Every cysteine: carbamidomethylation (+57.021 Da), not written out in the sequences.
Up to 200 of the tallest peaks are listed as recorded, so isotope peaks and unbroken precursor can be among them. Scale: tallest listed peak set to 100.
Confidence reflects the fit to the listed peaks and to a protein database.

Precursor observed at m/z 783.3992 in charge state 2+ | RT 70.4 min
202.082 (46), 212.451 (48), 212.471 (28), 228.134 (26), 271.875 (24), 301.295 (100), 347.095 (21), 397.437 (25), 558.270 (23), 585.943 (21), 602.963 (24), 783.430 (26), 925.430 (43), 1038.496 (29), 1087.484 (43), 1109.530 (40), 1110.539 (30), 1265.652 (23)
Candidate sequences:
1. SNVGVALTFNCVER (90%)
Mods: only the fixed ones
Formula: C66H108N20O22S
Monoisotopic mass: 1564.7668 Da
Mass error: +10.9 ppm
Share of listed intensity explained: 38%
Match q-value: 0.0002
Taxon: Homo sapiens
Neutral mass: 1564.784 Da
Order not fixed by the main ion series: S1-N2, G4-V5, T8-R14
Fragment ions: b(2) = 202.082; internal GVA = 228.134; y(7) = 925.430; y(8) = 1038.496; y(9) = 1109.530; y(9) M+1 = 1110.539; y(11) = 1265.652

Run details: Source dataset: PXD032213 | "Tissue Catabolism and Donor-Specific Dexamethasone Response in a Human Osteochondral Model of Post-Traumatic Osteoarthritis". Sample: Homo sapiens. Sample conditions: material: articular cartilage; clinical group: normal (Collins grade 0-1); treatment: no treatment; time: 21 days culture; medium: low-glucose phenol red-free DMEM. Digest: trypsin. Which instrument and fragmentation? Q Exactive HF-X and HCD.